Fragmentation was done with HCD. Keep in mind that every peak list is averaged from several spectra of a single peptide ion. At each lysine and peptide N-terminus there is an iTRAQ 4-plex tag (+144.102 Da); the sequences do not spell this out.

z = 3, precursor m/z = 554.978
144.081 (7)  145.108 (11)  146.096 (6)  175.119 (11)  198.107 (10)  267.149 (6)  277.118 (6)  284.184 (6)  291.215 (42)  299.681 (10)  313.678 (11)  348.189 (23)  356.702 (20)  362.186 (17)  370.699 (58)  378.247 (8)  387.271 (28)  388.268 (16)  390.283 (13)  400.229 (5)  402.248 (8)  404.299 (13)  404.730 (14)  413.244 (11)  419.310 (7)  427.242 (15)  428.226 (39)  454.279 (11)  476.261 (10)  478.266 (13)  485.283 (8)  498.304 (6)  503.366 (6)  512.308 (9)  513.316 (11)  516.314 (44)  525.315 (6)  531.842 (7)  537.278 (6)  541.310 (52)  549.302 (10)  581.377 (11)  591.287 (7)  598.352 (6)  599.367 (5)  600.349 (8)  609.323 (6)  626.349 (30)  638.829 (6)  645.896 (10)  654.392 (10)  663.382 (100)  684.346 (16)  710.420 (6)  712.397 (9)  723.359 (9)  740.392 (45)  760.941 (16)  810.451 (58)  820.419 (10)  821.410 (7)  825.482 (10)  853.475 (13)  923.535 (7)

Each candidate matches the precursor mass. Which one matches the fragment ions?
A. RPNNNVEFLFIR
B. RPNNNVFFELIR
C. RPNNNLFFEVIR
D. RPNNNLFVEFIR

Result: C, RPNNNLFFEVIR.

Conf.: almost certain
Matched peaks:
- 175.119: y1
- 387.271: y3
- 516.314: y4
- 663.382: y5
- 810.451: y6
- 923.535: y7
- 512.308: b3
- 626.349: b4
- 313.678: b4++
- 740.392: b5
- 370.699: b5++
- 853.475: b6
- 427.242: b6++
- 638.829: b9++
- 498.304: y4-H2O
- 609.323: b4-NH3
- 723.359: b5-NH3
- 362.186: b5-NH3++
- 598.352: a4
- 712.397: a5
- 825.482: a6
- 549.302: precursor-NH3+++
- 277.118: internal FE
- 537.278: internal LFFE
- 145.108: intact tag
- 388.268: y3 13C